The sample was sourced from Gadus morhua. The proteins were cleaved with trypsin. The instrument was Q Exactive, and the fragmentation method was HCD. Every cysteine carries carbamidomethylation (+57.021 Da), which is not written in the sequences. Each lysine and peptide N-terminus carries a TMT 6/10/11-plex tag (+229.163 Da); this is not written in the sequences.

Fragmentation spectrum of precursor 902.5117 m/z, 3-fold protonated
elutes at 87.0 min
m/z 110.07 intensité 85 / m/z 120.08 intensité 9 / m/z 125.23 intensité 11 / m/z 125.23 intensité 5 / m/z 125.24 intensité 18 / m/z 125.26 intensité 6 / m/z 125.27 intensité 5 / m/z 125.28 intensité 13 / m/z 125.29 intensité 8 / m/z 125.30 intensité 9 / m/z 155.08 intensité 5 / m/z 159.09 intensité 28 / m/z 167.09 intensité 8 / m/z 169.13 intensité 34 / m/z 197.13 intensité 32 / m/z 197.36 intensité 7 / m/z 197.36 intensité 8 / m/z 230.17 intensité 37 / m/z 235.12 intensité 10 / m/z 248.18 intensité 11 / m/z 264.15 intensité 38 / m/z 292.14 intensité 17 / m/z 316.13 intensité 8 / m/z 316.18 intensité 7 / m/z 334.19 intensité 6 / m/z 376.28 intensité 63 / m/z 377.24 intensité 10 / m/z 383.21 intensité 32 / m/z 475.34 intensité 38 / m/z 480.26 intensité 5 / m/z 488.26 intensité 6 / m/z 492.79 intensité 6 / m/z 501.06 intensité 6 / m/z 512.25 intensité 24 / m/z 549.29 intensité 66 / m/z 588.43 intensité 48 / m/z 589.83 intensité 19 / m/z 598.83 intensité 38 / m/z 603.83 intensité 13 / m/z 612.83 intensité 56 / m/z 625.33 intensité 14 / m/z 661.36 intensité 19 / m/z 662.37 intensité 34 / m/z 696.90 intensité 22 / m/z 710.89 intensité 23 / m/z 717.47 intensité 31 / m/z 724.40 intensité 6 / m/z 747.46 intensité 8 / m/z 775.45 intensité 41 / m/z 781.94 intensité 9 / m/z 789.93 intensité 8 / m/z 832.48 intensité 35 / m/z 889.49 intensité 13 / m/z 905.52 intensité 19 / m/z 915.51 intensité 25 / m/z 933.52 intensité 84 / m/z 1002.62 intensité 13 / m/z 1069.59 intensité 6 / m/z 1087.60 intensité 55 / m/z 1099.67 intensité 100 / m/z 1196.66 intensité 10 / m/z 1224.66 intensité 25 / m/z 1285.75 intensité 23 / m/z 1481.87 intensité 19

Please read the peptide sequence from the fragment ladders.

In neutral form, the 3+ precursor at m/z 902.5117 has a mass of 2704.513 Da.

y-ion series, C-terminus onward, starting at 19.018 (water plus a proton):
y1 376.28: +357.26 = K(+229.16)
y2 475.34: +99.06 = V
y3 588.43: +113.09 = L/I
y4 717.47: +129.04 = E
y6 1002.62: +285.15 = a gap that may be E + R, or V + W (this step gives no order)
y7 1099.67: +97.05 = P
y8 1285.75: +186.08 = W
y10 1481.87: +196.12 = a gap that may be P + V (this step gives no order)
Taking the last y ion from MH+ leaves 1223.65 = a gap, left open

b series, N-terminal end first, starting from the mass of a proton (1.007):
b1 377.24: +376.23 = F with the terminal +229.16
b3 549.29: +172.05 = a gap that may be D + G (this step gives no order)
b4 662.37: +113.08 = L/I
b5 775.45: +113.08 = L/I
b6 832.48: +57.03 = G
b7 933.52: +101.04 = T
b9 1087.60: +154.08 = a gap that may be G + P (this step gives no order)
b10 1224.66: +137.06 = H

Sequence with mass gaps: F<172.05>LLGT<154.08>H<196.12>WP<285.15>ELVK. Leu and Ile weigh the same, so both are written L.

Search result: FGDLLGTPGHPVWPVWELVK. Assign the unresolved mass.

Gap 172.05 -> GD (172.048)
Gap 154.08 -> PG (154.074)
Gap 196.12 -> PV (196.121)
Gap 285.15 -> VW (285.148)
Whole peptide: calculated 2704.515 Da, measured 2704.513.

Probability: 99%
Ion assignments: 110.07 -> H immonium, 120.08 -> F immonium, 155.08 -> internal PG, 159.09 -> W immonium, 169.13 -> internal PV-28, 197.13 -> internal PV, 230.17 -> tag ion, 235.12 -> internal HP, 292.14 -> internal PGH, 316.13 -> internal WE, 334.19 -> internal HPV, 376.28 -> y1, 377.24 -> b1, 383.21 -> internal PVW, 475.34 -> y2, 480.26 -> internal PVWP, 488.26 -> internal PGHPV, 512.25 -> internal PVWE, 549.29 -> b3, 588.43 -> y3, 603.83 -> b10-18^2, 612.83 -> b10^2, 625.33 -> internal PVWEL, 661.36 -> b11^2, 662.37 -> b4, 710.89 -> b12^2, 717.47 -> y4, 724.40 -> internal PVWELV, 747.46 -> a5, 775.45 -> b5, 832.48 -> b6, 905.52 -> a7, 915.51 -> b7-18, 933.52 -> b7, 1002.62 -> y6, 1069.59 -> b9-18, 1087.60 -> b9, 1099.67 -> y7, 1196.66 -> a10, 1224.66 -> b10, 1285.75 -> y8, 1481.87 -> y10